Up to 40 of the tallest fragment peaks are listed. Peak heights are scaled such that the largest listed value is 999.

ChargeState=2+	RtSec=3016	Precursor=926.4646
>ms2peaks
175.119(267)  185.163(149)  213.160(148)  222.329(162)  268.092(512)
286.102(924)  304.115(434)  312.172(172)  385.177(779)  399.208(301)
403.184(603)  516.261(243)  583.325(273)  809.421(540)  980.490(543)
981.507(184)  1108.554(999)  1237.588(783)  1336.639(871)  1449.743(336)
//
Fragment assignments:
175.119: y1
185.163: int VI-CO
213.160: int VI
286.102: b3-H2O
304.115: b3
312.172: y2
385.177: b4-H2O
399.208: y3
403.184: b4
516.261: b5
583.325: y5
809.421: y7
980.490: y9
1108.554: y11
1237.588: y12
1336.639: y13
1449.743: y14
Suggested sequence: DSTVIVEGAGNPEAISHR (prob. 0.99)
Chemical formula: C77H126N24O29
Calculated monoisotopic mass: 1850.9123 Da
Mass error: +1.3 ppm
Matched intensity: 91%
Bonds covered: 11 of 17
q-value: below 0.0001
From protein: Chaperonin GroEL (groEL, P0A335)
Residues: 326-343
Species: Streptococcus pneumoniae
Observed mass: 1850.915 Da
Order taken from the database: D1-T3, G8-A9, G10-N11, P12-E13, A14-I15

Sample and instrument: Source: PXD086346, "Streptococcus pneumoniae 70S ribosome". Sample: Streptococcus pneumoniae TIGR4. Sample details: strain: TIGR4; material: purified 70S ribosome; extract: in-gel trypsin digest, three gel slices. Peptides were produced with trypsin as the protease. Instrument | Q Exactive HF.